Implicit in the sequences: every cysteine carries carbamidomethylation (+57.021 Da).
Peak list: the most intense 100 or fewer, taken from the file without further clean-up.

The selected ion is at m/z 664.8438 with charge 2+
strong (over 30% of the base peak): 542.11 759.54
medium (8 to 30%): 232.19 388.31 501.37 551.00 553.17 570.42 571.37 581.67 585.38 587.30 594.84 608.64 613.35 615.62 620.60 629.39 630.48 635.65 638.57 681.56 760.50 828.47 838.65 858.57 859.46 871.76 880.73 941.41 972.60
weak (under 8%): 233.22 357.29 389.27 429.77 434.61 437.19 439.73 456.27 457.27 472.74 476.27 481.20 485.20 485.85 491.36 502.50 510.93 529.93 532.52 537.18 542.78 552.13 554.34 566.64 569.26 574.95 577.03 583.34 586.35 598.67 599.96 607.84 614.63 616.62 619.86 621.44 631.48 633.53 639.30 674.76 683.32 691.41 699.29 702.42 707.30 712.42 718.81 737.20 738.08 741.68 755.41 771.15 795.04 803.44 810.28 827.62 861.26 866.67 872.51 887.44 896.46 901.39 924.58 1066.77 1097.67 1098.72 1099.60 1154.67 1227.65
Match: IDQNVEELK[+27.9949]GR
Conf.: 90%
Chemical formula: C55H93N17O21
Calculated mass: 1327.6732 Da
Mass error: -0.1 ppm
Intensity explained: 47%
Bonds covered: 10 of 10
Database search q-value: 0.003
Protein: Apolipoprotein A-IV (APOA4, P06727)
Location: 190-200
Species: Homo sapiens
Residues whose order the peaks leave open: none
Peaks accounted for: y6 (759.54) | y9-H2O^2 (542.11) | y6+i (760.50) | y9^2 (551.00) | y5 (630.48) | b5 (570.42) | y3 (388.31) | y4 (501.37) | y2 (232.19) | y8 (972.60) | b8 (941.41) | y5-NH3 (613.35) | y10^2 (608.64) | y7 (858.57) | b5+i (571.37) | b7 (828.47) | y5+i (631.48) | y4+i (502.50) | b9 (1097.67) | b8-NH3 (924.58) | b9+i (1098.72) | y3+i (389.27) | b3 (357.29) | b10 (1154.67)

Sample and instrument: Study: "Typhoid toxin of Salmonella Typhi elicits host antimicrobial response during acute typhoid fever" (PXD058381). Sample species: Homo sapiens. Plasma proteomics of human participants challenged with wild-type toxigenic or toxin-negative Salmonella Typhi, compared with uninfected baseline samples. The study asks which host proteins are released in response to typhoid toxin during bacteraemia. Sample conditions: material: blood plasma, immunodepleted of 14 abundant proteins. The peptides come from proteins digested with trypsin. Instrument and fragmentation method: LTQ Orbitrap Elite, CID. Fragment masses are of low resolution, good to about 0.5 m/z.